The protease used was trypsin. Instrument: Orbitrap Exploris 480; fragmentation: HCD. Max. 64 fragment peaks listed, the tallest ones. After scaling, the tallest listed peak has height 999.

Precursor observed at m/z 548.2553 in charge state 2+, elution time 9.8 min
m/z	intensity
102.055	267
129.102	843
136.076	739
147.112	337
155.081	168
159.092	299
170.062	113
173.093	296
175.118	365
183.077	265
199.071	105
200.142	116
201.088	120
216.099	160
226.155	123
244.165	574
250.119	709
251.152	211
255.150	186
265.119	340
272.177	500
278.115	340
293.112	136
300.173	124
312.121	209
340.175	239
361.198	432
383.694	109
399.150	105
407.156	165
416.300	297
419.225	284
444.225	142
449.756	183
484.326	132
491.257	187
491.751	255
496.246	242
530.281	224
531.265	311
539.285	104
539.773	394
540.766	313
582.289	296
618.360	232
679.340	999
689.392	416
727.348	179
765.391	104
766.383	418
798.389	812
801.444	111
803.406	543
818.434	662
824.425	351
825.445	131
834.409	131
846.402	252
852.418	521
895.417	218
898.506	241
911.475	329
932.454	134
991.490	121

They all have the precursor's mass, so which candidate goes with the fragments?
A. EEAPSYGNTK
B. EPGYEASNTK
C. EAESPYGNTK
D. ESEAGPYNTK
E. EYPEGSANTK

Answer: C, EAESPYGNTK. b and y ions that find a matching peak: 5 for A, 1 for B, 9 for C, 3 for D and 2 for E.

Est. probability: 0.99
Assignments: [(679.34, "y6"), (129.10, "y1-H2O"), (136.08, "immonium Y"), (766.38, "y7"), (147.11, "y1"), (173.09, "a2"), (582.29, "y5"), (419.23, "y4"), (102.06, "a1"), (183.08, "b2-H2O"), (340.18, "y6^2"), (895.42, "y8"), (312.12, "b3-H2O"), (201.09, "b2"), (383.69, "y7^2"), (399.15, "b4-H2O")]